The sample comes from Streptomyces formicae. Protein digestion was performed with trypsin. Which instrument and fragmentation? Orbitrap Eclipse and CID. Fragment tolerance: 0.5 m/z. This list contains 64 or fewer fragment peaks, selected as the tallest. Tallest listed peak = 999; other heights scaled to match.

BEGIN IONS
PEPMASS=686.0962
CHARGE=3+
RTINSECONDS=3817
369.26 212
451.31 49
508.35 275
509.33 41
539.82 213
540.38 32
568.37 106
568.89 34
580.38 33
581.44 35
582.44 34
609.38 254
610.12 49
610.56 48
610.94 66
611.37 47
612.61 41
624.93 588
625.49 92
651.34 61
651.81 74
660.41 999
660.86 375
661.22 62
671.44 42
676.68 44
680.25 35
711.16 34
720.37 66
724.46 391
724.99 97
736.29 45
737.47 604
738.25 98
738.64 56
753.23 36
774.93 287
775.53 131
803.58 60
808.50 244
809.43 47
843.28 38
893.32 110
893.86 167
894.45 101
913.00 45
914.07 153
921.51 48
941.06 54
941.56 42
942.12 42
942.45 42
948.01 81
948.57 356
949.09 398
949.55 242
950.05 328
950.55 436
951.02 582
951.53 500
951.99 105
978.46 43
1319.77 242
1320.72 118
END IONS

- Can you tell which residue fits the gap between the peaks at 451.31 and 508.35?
  Gap of 57.04 observed, consistent with residue mass 57.02 for glycine (G).

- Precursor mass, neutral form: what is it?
  Neutral mass: 2055.267 Da; formula: (m/z − 1.00728) × 3.

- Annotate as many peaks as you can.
  660.41 = y10²⁺ or b7²⁺, 737.47 = y4, 624.93 = b6²⁺, 724.46 = b8²⁺, 774.93 = b9²⁺, 508.35 = y2, 609.38 = y3, 808.50 = y5, 1319.77 = y10, 539.82 = b4²⁺, 369.26 = b1²⁺ or y4²⁺, 1320.72 = y10 iso1, 568.37 = b5²⁺, 803.58 = b10²⁺, 451.31 = y1, 921.51 = y6, 809.43 = y5 iso1, 978.46 = y7, 509.33 = y2 iso1

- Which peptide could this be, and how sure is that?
  (+304.21)-K(+304.21)PPFGIAQTGK(+304.21) (prob. 0.99)

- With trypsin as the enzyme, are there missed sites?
  None.

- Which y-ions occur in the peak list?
  y1, y2, y3, y4, y5, y6, y7 and y10.

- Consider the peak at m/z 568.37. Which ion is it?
  The peak at m/z 568.37 belongs to b5²⁺, i.e. the first 5 residues (KPPFG), charge 2+.

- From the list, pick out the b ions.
  b4, b5, b6, b8, b9 and b10.